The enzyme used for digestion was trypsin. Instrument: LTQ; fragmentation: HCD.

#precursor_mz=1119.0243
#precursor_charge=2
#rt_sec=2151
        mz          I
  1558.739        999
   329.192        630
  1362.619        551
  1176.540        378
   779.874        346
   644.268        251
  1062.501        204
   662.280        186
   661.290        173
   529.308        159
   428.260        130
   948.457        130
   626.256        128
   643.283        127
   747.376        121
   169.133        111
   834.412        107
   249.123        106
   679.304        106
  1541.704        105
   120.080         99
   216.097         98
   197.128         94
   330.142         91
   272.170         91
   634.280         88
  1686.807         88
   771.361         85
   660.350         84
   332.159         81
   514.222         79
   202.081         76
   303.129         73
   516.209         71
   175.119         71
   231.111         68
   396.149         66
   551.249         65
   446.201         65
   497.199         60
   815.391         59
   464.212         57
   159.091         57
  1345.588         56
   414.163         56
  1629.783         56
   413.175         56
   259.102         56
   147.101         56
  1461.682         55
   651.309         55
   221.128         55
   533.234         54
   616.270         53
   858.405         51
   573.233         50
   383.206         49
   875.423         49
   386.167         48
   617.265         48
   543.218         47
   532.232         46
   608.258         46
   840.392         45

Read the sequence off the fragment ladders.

Precursor at m/z 1119.0243 and 2+, hence neutral mass 2236.034 Da.

y series, C-terminal residue first, counted from water plus a proton (19.018):
y1 175.119: +156.101 = R
y2 272.170: +97.051 = P
y3 329.192: +57.022 = G
y4 428.260: +99.068 = V
y5 529.308: +101.048 = T
y6 660.350: +131.042 = M
y7 747.376: +87.026 = S
y8 834.412: +87.036 = S
y9 948.457: +114.045 = N
y10 1062.501: +114.044 = N
y11 1176.540: +114.039 = N
y12 1362.619: +186.079 = W
y13 1461.682: +99.063 = V
y14 1558.739: +97.057 = P
y15 1629.783: +71.044 = A
y16 1686.807: +57.024 = G
Intact peptide (MH+) less the final y ion: 550.23 = an unread stretch

From a start of one proton (1.007), the b ions read from the N-terminal end:
b2 249.123: +248.116 = a gap that could be F + T
b4 464.212: +215.089 = a gap that could be N + T, or Q + S
b5 551.249: +87.037 = S
b6 608.258: +57.009 = G
b7 679.304: +71.046 = A
b9 875.423: +196.119 = a gap that could be P + V

These steps get as far as (248.116 Da)(215.089 Da)SGAPVWNNNSSMTVGPR, leaving the gaps open.

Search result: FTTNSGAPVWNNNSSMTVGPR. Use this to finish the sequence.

248.116 = FT (calculated 248.116)
215.089 = TN (calculated 215.091)
The peptide's calculated mass is 2236.033 Da.

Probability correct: 0.99
Peak annotations: y1 at 175.12; y2 at 272.17; y3 at 329.19; y4 at 428.26; y5 at 529.31; y6 at 660.35; y7 at 747.38; y8 at 834.41; y9 at 948.46; y10 at 1062.50; y11 at 1176.54; y12 at 1362.62; y13 at 1461.68; y14 at 1558.74; y14++ at 779.87; y15 at 1629.78; y15++ at 815.39; y16 at 1686.81; b2 at 249.12; b4 at 464.21; b5 at 551.25; b6 at 608.26; b7 at 679.30; b9 at 875.42; y12-NH3 at 1345.59; y14-NH3 at 1541.70; y14-NH3++ at 771.36; b2-H2O at 231.11; b3-H2O at 332.16; b4-H2O at 446.20; b5-H2O at 533.23; b7-H2O at 661.29; b7-NH3 at 662.28; b9-NH3 at 858.41; a2 at 221.13; a7 at 651.31; PV-CO internal at 169.13; PV internal at 197.13; NS internal at 202.08; TN internal at 216.10; NSG internal at 259.10; TNS internal at 303.13; NSGA internal at 330.14; PVW internal at 383.21; immonium F at 120.08; immonium W at 159.09